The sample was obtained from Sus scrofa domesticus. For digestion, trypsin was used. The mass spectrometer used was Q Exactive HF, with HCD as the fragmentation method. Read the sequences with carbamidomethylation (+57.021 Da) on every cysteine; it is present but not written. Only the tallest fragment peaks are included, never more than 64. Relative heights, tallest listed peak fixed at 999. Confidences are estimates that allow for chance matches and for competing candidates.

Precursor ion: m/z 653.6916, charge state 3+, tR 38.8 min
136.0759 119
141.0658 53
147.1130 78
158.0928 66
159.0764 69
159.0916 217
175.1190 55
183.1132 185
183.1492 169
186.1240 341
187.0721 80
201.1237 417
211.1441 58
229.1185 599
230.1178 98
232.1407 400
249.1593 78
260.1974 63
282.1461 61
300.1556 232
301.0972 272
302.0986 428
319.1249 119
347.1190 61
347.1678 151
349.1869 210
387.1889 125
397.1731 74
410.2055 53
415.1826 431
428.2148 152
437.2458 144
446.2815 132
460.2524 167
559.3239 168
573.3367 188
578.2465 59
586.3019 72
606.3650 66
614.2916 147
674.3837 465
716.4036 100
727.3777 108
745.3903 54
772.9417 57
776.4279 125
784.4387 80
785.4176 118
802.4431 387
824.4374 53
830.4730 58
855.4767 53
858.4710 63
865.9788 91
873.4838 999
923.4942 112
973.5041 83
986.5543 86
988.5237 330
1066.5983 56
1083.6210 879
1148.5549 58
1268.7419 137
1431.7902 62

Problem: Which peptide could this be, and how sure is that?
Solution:
* IDADIYGKPIPTTQWIK (99%)

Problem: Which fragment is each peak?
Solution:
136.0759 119 Imm-Y
141.0658 53 ?
147.1130 78 y1
158.0928 66 ?
159.0764 69 ?
159.0916 217 Imm-W
175.1190 55 ?
183.1132 185 ?
183.1492 169 internal-PI-CO
186.1240 341 internal-GK
187.0721 80 internal-DA
201.1237 417 a2
211.1441 58 internal-PI
229.1185 599 b2
230.1178 98 ?
232.1407 400 ?
249.1593 78 ?
260.1974 63 y2
282.1461 61 b3-H2O
300.1556 232 b3
301.0972 272 ?
302.0986 428 internal-DAD
319.1249 119 ?
347.1190 61 ?
347.1678 151 ?
349.1869 210 internal-YGK
387.1889 125 a4
397.1731 74 b4-H2O
410.2055 53 ?
415.1826 431 b4
428.2148 152 internal-PTTQ
437.2458 144 y7²⁺
446.2815 132 y3
460.2524 167 ?
559.3239 168 ?
573.3367 188 ?
578.2465 59 ?
586.3019 72 ?
606.3650 66 y10²⁺
614.2916 147 internal-PTTQW
674.3837 465 ?
716.4036 100 y12²⁺
727.3777 108 internal-PTTQWI
745.3903 54 ?
772.9417 57 y13²⁺
776.4279 125 y6
784.4387 80 ?
785.4176 118 ?
802.4431 387 ?
824.4374 53 ?
830.4730 58 ?
855.4767 53 y7-H2O
858.4710 63 ?
865.9788 91 y15²⁺
873.4838 999 y7
923.4942 112 y16²⁺
973.5041 83 b9
986.5543 86 ?
988.5237 330 ?
1066.5983 56 y9-NH3
1083.6210 879 y9
1148.5549 58 ?
1268.7419 137 y11
1431.7902 62 y12
Likely co-fragmented peptide: GTCWQTIIDGR, charge 2, m/z 653.81; its peaks: b2 159.0764, y1 175.1190, y2 232.1407, y3 347.1678, y4 460.2524, y5 573.3367, y6 674.3837, y7 802.4431, y8 988.5237, y9 1148.5549